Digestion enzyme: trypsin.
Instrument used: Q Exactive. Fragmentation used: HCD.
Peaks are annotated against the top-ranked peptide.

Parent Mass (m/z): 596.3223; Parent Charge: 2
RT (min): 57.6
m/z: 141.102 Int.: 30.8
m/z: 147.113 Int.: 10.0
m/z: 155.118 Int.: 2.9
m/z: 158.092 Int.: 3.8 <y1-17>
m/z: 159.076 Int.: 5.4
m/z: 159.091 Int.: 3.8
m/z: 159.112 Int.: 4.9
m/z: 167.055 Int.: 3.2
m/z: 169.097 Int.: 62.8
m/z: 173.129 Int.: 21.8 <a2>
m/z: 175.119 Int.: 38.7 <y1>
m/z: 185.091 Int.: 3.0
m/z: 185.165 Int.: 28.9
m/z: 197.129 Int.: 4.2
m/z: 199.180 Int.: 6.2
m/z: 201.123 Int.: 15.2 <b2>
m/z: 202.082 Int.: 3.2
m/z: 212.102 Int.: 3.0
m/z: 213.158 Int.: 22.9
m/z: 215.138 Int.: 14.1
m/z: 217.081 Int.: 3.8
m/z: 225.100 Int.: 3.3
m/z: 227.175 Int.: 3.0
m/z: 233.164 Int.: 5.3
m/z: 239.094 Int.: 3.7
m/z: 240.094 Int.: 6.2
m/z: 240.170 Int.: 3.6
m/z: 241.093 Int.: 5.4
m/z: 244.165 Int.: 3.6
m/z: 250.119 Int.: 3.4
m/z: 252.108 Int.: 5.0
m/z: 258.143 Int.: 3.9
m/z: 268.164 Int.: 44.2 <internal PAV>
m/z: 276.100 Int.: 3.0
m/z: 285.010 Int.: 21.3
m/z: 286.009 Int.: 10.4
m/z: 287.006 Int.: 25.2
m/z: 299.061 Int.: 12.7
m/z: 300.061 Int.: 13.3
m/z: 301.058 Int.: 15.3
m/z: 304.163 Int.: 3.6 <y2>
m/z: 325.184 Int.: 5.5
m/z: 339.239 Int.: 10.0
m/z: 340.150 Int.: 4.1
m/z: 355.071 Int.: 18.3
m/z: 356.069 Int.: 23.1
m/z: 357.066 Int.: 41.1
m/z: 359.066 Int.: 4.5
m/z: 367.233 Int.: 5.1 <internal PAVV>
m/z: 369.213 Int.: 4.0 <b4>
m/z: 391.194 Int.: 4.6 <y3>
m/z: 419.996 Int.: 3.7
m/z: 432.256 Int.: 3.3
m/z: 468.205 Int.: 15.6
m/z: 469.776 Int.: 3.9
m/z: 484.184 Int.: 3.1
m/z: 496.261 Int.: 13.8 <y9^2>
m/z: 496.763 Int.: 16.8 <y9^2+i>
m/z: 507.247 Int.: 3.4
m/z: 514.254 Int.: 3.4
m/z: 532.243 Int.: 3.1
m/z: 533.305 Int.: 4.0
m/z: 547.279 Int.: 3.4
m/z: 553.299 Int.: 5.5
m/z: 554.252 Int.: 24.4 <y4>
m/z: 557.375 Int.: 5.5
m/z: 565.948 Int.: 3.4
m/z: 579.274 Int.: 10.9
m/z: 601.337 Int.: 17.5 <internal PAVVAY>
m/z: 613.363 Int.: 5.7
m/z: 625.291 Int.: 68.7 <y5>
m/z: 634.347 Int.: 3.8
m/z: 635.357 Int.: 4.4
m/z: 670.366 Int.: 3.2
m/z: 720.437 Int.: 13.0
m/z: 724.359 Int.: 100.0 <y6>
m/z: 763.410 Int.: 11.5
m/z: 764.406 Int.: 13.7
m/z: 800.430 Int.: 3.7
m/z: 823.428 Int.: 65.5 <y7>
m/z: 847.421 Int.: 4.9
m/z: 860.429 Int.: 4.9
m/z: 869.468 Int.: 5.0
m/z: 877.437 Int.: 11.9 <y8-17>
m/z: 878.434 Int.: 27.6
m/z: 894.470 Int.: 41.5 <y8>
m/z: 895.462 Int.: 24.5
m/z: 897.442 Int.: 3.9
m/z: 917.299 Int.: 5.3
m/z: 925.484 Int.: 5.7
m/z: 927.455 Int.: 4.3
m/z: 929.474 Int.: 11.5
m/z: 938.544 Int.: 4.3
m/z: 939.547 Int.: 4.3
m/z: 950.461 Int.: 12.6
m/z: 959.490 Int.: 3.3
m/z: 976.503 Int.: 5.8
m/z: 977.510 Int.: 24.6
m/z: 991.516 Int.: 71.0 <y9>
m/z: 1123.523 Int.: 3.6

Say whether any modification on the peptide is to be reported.
Negative.

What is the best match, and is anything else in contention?
VTPAVVAYSER
How sure: secure
Runners-up: none found